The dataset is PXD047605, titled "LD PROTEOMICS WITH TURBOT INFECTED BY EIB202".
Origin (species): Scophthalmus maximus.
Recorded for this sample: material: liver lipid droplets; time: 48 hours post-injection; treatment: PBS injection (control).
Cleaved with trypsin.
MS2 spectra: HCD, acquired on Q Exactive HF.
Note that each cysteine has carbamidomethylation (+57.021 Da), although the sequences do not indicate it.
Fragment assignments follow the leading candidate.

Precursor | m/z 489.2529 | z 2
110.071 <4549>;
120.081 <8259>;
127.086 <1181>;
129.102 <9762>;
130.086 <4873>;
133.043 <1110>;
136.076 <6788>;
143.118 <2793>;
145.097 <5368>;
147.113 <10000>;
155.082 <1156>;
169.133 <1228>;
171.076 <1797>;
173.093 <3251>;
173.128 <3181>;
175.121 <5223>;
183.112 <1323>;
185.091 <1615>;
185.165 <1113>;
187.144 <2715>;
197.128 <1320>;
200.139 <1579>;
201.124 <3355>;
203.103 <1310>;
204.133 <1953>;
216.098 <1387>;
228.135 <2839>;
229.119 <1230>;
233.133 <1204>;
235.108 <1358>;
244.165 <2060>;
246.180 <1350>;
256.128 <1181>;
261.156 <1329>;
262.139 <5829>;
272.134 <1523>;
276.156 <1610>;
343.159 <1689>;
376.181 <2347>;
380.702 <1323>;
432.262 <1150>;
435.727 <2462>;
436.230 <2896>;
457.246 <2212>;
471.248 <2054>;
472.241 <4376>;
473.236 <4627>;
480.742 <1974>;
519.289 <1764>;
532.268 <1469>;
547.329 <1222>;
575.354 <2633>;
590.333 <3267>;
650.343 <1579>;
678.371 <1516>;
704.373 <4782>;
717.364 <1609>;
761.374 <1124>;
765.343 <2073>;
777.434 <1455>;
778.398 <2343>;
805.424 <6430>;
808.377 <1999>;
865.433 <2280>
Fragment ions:
  129.10 y(1)-18
  130.09 y(1)-17
  145.10 a(2)
  147.11 y(1)
  155.08 b(2)-18
  173.09 b(2)
  246.18 y(2)
  256.13 b(3)-18
  432.26 y(3)
  480.74 prec-17^2
  519.29 y(4)
  590.33 y(5)
  704.37 y(6)
  805.42 y(7)
Matches: {"ATTNASWVK": "90%"}
Elemental formula: C43H68N12O14
Calculated monoisotopic mass: 976.4978 Da
Precursor error: -6.7 ppm
Intensity explained: 32%
Bonds covered: 7 of 8
Measured neutral mass: 976.491 Da
Residues the ladder does not order: A1-T2